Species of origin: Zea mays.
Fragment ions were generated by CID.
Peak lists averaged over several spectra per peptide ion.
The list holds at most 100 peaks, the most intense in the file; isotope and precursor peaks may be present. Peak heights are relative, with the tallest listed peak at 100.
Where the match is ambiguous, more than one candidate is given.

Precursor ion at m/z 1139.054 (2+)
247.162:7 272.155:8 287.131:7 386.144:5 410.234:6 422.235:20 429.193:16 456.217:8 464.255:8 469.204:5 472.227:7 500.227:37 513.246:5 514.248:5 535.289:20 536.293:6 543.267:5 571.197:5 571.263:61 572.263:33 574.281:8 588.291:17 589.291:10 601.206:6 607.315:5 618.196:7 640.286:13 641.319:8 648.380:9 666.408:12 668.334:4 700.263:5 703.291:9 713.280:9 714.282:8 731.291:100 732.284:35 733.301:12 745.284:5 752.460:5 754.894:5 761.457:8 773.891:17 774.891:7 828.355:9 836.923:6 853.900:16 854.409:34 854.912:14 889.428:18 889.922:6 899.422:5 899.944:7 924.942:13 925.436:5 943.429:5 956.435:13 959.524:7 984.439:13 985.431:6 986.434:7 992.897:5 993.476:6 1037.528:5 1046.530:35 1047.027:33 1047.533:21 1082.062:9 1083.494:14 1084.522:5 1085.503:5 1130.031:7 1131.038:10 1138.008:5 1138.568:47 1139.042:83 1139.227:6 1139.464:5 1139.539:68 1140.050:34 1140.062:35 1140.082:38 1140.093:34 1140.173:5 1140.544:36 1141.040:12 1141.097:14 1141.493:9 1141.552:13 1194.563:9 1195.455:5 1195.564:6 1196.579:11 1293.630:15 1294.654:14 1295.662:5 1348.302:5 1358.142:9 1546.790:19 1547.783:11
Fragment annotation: 272.155 is a3+, 386.144 is int AC(cam)PG, 429.193 is b4+, 464.255 is y4+, 472.227 is a5+, 500.227 is b5+, 535.289 is y5+, 536.293 is y5+ iso1, 543.267 is a6+, 571.263 is b6+, 572.263 is b6+ iso1, 648.380 is y6+, 703.291 is a7+, 713.280 is b7-H2O+, 714.282 is b7-H2O+ iso1, 731.291 is b7+, 732.284 is b7+ iso1, 761.457 is y7+, 773.891 is y15++, 828.355 is b8+, 853.900 is y16++, 889.428 is y17++, 889.922 is y17++ iso1, 924.942 is y18++, 925.436 is y18++ iso1, 956.435 is a10+, 984.439 is b10+, 985.431 is b10+ iso1, 986.434 is b10+ iso2, 1083.494 is b11+, 1130.031 is precursor-H2O++, 1139.042 is precursor++, 1139.539 is precursor++ iso1, 1140.050 is precursor++ iso2, 1194.563 is y11+, 1195.564 is y11+ iso1, 1293.630 is y12+, 1294.654 is y12+ iso1, 1295.662 is y12+ iso2, 1546.790 is y15+, 1547.783 is y15+ iso1
Ranking:
#1 DALEAAC(cam)PGVVSC(cam)ADIIAFAAR [0.99]
Bond coverage: 11 of 21
Protein's organism: Zea mays